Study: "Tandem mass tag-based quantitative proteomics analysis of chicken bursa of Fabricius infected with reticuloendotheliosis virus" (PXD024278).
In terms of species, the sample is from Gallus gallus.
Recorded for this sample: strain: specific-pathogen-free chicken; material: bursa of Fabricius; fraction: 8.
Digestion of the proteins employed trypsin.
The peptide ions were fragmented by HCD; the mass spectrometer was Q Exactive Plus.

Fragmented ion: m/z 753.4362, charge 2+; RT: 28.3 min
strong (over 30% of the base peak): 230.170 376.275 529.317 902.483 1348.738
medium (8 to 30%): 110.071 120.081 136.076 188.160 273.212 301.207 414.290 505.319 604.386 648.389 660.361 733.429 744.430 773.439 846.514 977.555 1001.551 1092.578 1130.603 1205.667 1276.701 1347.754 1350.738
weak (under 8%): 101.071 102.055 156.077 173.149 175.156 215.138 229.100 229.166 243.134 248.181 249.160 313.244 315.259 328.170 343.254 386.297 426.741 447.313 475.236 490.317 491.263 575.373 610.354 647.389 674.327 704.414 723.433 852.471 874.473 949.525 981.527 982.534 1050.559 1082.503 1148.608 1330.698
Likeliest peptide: [TMT6plex]-ALDMLEVEK[TMT6plex] [near certain]
Mods: a TMT 6/10/11-plex tag on the N-terminus and a TMT 6/10/11-plex tag on K9
Molecular formula: C61[13C]8H118N12[15N]2O20S
Calculated mass: 1504.8577 Da
Precursor error: +0.1 ppm
Intensity explained: 63%
Cleavages seen: 8 of 8
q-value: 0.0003
Source protein: Exportin-5 (XPO5, F1NBL6)
Taxon: Gallus gallus
Precursor neutral mass: 1504.858 Da
Residues whose order the peaks leave open: none
Labelled peaks: 102.055: Imm-E | 215.138: int LE-CO | 230.170: cleaved tag | 243.134: int LE | 273.212: a1 | 301.207: b1 | 376.275: y1 | 386.297: a2 | 414.290: b2 | 505.319: y2 | 529.317: b3 | 604.386: y3 | 660.361: b4 | 733.429: y4 | 744.430: parent-H2O²⁺ | 773.439: b5 | 846.514: y5 | 902.483: b6 | 977.555: y6 | 1001.551: b7 | 1092.578: y7 | 1130.603: b8 | 1205.667: y8
Probable second peptide in the scan: [TMT6plex]-HATALEELSEQLEQAK[TMT6plex] (3+), giving 447.313: y2 | 575.373: y3 | 610.354: b4 | 704.414: y4 | 723.433: b5 | 852.471: b6